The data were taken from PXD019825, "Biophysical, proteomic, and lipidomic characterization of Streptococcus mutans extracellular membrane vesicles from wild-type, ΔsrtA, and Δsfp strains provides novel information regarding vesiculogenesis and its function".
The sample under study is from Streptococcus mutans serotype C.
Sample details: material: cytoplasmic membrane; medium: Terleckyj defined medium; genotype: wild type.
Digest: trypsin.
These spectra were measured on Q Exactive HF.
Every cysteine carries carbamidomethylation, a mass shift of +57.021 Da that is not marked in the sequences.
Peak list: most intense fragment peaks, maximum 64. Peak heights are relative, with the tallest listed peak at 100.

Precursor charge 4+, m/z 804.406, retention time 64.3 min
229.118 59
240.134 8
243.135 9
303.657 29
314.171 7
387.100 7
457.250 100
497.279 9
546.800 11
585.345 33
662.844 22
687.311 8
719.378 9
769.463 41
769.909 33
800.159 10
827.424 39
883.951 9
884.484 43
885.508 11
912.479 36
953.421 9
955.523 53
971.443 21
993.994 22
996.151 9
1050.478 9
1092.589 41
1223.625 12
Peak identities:
y4	457.250
y5	585.345
y7	769.463
y8	884.484
y9	955.523
y10	1092.589
y10++	546.800
y11	1223.625
y12++	662.844
y13++	719.378
y14++	769.909
y15++	827.424
y16++	883.951
y17++	912.479
y18++	993.994
y26+++	996.151
b2	229.118
b8	971.443
b8-H2O	953.421
b11-H2O++	687.311
precursor-NH3++++	800.159
int. IE	243.135
int. IEA	314.171
Top hit: EVIEAHYEKEYGIDTLTMHADAIKPGQR - 0.90
Modified residues: none | Theoretical neutral mass: 3213.5765 Da | Matched intensity: 90% | Bonds covered: 16 of 27 | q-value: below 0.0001 | Protein: Adenine phosphoribosyltransferase (apt, Q8DT95) | Neutral mass: 3213.595 Da